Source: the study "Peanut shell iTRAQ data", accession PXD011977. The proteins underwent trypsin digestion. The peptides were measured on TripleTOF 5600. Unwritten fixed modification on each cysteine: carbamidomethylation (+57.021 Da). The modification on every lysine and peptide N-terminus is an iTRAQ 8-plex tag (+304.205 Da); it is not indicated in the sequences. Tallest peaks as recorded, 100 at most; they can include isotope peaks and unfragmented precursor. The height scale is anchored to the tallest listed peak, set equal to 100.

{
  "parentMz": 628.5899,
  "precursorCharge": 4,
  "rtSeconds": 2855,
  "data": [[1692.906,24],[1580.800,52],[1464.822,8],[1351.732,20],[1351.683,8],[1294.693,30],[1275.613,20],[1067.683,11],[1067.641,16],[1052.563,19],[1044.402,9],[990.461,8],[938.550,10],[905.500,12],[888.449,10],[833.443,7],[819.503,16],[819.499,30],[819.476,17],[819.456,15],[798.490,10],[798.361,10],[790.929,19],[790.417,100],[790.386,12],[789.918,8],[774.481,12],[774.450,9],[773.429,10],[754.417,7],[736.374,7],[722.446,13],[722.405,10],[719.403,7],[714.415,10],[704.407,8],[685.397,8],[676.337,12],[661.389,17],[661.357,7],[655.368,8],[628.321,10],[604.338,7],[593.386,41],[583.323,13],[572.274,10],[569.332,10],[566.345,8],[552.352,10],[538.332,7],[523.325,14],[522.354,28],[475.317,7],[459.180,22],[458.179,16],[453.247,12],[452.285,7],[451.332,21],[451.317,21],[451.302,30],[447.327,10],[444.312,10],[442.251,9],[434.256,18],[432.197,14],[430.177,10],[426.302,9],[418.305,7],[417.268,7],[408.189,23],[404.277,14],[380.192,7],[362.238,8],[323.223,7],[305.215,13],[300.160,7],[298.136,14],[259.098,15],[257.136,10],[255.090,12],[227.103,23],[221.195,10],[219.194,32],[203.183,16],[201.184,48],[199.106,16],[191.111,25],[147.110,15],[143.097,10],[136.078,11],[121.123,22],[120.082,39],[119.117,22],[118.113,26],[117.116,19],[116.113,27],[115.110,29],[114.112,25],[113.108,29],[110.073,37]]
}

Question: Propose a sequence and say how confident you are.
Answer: ESIRDFIEGLDIPEAAK, almost certain, 99%

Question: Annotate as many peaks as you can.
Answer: reporter at 113.108; reporter at 114.112; reporter at 115.110; reporter at 116.113; reporter at 117.116; reporter at 118.113; reporter at 119.117; b1 at 434.256; y1 at 451.317; b5 2+ at 453.247; y2 at 522.354; b7 2+ at 583.323; y3 at 593.386; b11 2+ at 790.417; y5 at 819.499; b5 at 905.500; b6 at 1052.563; b8 at 1294.693; b9 at 1351.732; b12 at 1692.906

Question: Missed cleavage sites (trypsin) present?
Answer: Missed cleavage count: 1; located after R4.